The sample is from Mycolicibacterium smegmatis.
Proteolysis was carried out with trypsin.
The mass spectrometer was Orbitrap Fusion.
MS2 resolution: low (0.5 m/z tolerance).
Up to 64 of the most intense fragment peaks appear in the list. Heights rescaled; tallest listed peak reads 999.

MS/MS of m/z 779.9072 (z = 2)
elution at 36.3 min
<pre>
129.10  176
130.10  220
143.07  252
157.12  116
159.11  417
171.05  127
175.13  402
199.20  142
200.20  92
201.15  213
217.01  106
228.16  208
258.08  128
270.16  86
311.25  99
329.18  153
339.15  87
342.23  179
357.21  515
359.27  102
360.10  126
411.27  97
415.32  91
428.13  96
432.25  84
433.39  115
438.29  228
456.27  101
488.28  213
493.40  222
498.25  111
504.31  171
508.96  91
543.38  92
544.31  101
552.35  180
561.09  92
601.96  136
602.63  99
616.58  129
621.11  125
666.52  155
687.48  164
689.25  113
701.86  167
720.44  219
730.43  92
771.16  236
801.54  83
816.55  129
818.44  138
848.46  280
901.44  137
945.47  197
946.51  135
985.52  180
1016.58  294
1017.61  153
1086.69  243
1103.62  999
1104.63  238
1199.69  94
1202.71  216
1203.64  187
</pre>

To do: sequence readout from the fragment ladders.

Precursor at m/z 779.9072 and 2+, hence neutral mass 1557.800 Da.

y series, reading in from the C-terminus, initial value water plus a proton (19.018):
y1 175.13: +156.11 = R
y3 359.27: +184.14 = a gap that fits A + L/I, or P + S (order open)
y4 488.28: +129.01 = E
y6 687.48: +199.20 = a gap that fits A + K/Q (order open)
y7 816.55: +129.07 = E
y8 945.47: +128.92 = E
y9 1016.58: +71.11 = A
y10 1103.62: +87.04 = S
y11 1202.71: +99.09 = V
Gap between the last y ion and the whole peptide (MH+): 356.10 = a stretch that the mass alone does not identify

Starting from a proton (1.007), the b series reads from the N-terminus:
b? 157.12: +156.11 = a gap that fits R, or G + V (order open)
b? 228.16: +71.04 = A
b? 357.21: +129.05 = E
b? 456.27: +99.06 = V
b? 543.38: +87.11 = S

So far the sequence reads <gap 156.11>AEVSAEE<gap 199.20>E<gap 184.14>R, with masses in place of the unread parts.

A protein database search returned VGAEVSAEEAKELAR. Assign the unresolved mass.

156.11 Da is VG, whose residues add up to 156.090.
199.20 Da is AK, whose residues add up to 199.132.
184.14 Da is LA, whose residues add up to 184.121.
Its calculated mass is 1557.800 Da, and the precursor gives 1557.800.

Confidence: 99%
Peak identities: 175.13 is y_1, 359.27 is y_3, 488.28 is y_4, 687.48 is y_6, 816.55 is y_7, 945.47 is y_8, 1016.58 is y_9, 508.96 is y_9++, 1103.62 is y_10, 552.35 is y_10++, 1202.71 is y_11, 601.96 is y_11++, 666.52 is y_12++, 701.86 is y_13++, 730.43 is y_14++, 157.12 is b_2, 228.16 is b_3, 357.21 is b_4, 456.27 is b_5, 543.38 is b_6, 342.23 is y_3-NH3, 339.15 is b_4-H2O, 438.29 is b_5-H2O, 129.10 is a_2, 329.18 is a_4, 771.16 is prec-H2O++, 946.51 is y_8 M+1, 1017.61 is y_9 M+1, 1104.63 is y_10 M+1, 1203.64 is y_11 M+1